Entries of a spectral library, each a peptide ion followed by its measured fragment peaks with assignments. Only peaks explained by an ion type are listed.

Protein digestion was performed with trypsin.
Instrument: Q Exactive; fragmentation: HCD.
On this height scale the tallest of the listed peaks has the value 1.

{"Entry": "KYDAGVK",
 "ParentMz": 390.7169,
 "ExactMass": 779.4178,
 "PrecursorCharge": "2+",
 "mzs": [72.082,84.081,101.108,129.102,130.087,136.076,147.113,244.093,246.181,275.138,303.203,343.161,374.240,382.203,407.155,478.229,489.266,518.226,535.251,606.323,634.320,652.329],
 "intensities": [0.11,1.00,0.04,0.47,0.19,0.04,0.25,0.04,0.03,0.01,0.04,0.03,0.16,0.28,0.03,0.04,0.09,0.02,0.01,0.03,0.01,0.23],
 "annotation": ["Imm-V","Imm-K-17","a1","y1-18","y1-17","Imm-Y","y1","internal DAG","y2","b2-17","y3","internal DAGV","y4","precursor-17^2","internal YDAG","b4","y5","b5-17","b5","a6","b6","y6"]}
Posterior probability: 0.99

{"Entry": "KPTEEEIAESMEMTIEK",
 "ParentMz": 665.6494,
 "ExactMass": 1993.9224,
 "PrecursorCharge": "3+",
 "mzs": [147.113,258.145,276.156,389.241,490.287,586.238,621.328,714.330,732.358,750.370,827.414,881.411,898.451,968.442,1027.492,1079.478,1097.485,1114.525,1168.531],
 "intensities": [0.16,0.17,0.13,0.14,0.32,0.12,0.41,1.00,0.13,0.79,0.82,0.39,0.52,0.71,0.22,0.12,0.38,0.23,0.13],
 "annotation": ["y1","y2-18","y2","y3","y4","internal PTEEE","y5","b6","y6-18","y6","b7","y7","b8","y8","b9","y9-18","y9","b10","y10"]}
Posterior probability: 0.99

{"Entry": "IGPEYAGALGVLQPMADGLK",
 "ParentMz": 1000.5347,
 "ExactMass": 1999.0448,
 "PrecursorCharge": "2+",
 "mzs": [147.113,155.081,199.108,227.103,284.124,293.114,317.218,369.214,379.198,390.166,397.208,415.164,432.246,447.187,461.202,503.283,518.224,532.277,560.271,589.259,603.314,613.296,631.309,660.336,670.319,688.331,713.361,714.350,731.375,741.356,759.367,841.421,842.410,844.452,854.440,859.434,872.453,915.473,929.472,943.987,972.518,991.524,1028.540,1071.588,1128.608,1141.627,1241.691,1269.682,1312.731,1369.751,1440.788,1603.851],
 "intensities": [0.04,0.05,0.04,0.18,0.18,0.04,0.16,0.08,0.06,0.18,0.13,0.05,0.09,0.13,0.07,0.08,0.17,0.15,0.11,0.06,0.14,0.06,0.17,0.04,0.05,0.05,0.05,0.05,1.00,0.10,0.32,0.05,0.16,0.05,0.05,0.18,0.17,0.19,0.06,0.04,0.41,0.05,0.14,0.15,0.87,0.07,0.44,0.09,0.16,0.61,0.41,0.16],
 "annotation": ["y1","internal GP","internal PE-28","internal PE","internal GPE","internal EY","y3","a4","b4-18","internal PEY","b4","internal PMAD","y4","internal GPEY","internal PEYA","y5","internal PEYAG","a5","b5","internal PEYAGA","a6","b6-18","b6","a7","b7-18","b7","y7-18","y7-17","y7","b8-18","b8","y8-18","y8-17","a9","b9-18","y8","b9","y18^2","b10","y19^2","y9","precursor-18^2","b11","y10","y11","b12","y12","b13","y13","y14","y15","y16"]}
Posterior probability: 0.99

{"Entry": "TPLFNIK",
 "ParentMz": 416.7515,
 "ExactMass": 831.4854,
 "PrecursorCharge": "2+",
 "mzs": [70.066,74.061,84.081,86.097,87.056,120.081,129.103,130.087,147.113,171.113,183.149,199.108,211.144,260.197,261.156,262.118,366.226,374.241,375.200,472.256,521.308,634.392,731.443],
 "intensities": [0.66,0.20,0.08,1.00,0.03,0.12,0.13,0.04,0.09,0.16,0.13,0.07,0.06,0.03,0.11,0.04,0.44,0.10,0.06,0.04,0.20,0.16,0.05],
 "annotation": ["Imm-P","a1","Imm-K-17","Imm-L/I","Imm-N","Imm-F","y1-18","y1-17","y1","a2","internal PL-28","b2","internal PL","y2","y4^2","internal FN","y6^2","y3","internal LFN","internal PLFN","y4","y5","y6"]}
Posterior probability: 0.99

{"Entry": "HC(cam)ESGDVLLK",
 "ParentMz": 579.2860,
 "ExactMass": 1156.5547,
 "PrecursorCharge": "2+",
 "mzs": [84.045,84.082,86.097,110.072,129.102,130.087,147.113,242.185,260.197,298.097,373.278,472.349,570.775,686.218,731.423,785.287,860.468,898.372,1020.500],
 "intensities": [0.07,0.28,1.00,0.90,0.48,0.24,0.55,0.03,0.34,0.27,0.08,0.14,0.03,0.27,0.06,0.48,0.14,0.39,0.27],
 "annotation": ["Imm-E-18","Imm-K-17","Imm-L/I","Imm-H","y1-18","y1-17","y1","y2-18","y2","b2","y3","y4","precursor-17^2","b6","y7","b7","y8","b8","y9"]}
Posterior probability: 0.99